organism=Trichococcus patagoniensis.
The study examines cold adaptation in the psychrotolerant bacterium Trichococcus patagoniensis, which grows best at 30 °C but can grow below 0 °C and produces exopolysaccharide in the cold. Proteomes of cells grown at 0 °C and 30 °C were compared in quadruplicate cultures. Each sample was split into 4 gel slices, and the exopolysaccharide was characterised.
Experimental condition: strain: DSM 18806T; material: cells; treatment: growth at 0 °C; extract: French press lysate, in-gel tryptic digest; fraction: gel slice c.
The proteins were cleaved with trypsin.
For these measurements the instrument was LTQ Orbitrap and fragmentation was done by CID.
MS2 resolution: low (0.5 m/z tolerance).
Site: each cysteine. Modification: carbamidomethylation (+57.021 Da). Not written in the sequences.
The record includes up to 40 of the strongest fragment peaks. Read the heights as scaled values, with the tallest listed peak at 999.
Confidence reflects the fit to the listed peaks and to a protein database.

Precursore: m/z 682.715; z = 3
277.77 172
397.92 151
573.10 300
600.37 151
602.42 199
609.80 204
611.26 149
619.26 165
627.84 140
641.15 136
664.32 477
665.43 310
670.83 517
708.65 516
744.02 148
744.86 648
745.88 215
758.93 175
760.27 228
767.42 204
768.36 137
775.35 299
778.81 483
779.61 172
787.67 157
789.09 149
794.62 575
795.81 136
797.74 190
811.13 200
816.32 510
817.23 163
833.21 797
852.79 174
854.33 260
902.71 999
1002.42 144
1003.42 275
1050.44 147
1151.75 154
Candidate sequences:
* QLSETAYQFIAGLIKHAR (probable, 90%)
Elemental formula: C93H148N26O26; Calculated mass: 2045.1058 Da; Bond coverage: 5 of 17; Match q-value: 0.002; From protein: Glutamine synthetase (C8U37_111101, A0A2T5IJL2); Position in protein: 266-283; Protein's organism: Trichococcus patagoniensis; Measured neutral mass: 2045.123 Da; Order not shown by the fragments: Q1-L2, S3-T5, Q8-A11, G12-R18
Matched peaks:
277.77 172 ?
397.92 151 y7++
573.10 300 ?
600.37 151 ?
602.42 199 y16+++ or a6
609.80 204 ?
611.26 149 ?
619.26 165 ?
627.84 140 y11++
641.15 136 ?
664.32 477 ?
665.43 310 ?
670.83 517 ?
708.65 516 y12++
744.02 148 ?
744.86 648 y13++
745.88 215 ?
758.93 175 ?
760.27 228 ?
767.42 204 ?
768.36 137 ?
775.35 299 b7-H2O
778.81 483 ?
779.61 172 ?
787.67 157 ?
789.09 149 ?
794.62 575 y7
795.81 136 y7 13C
797.74 190 ?
811.13 200 ?
816.32 510 ?
817.23 163 ?
833.21 797 ?
852.79 174 ?
854.33 260 ?
902.71 999 y16++
1002.42 144 ?
1003.42 275 ?
1050.44 147 b9-H2O
1151.75 154 ?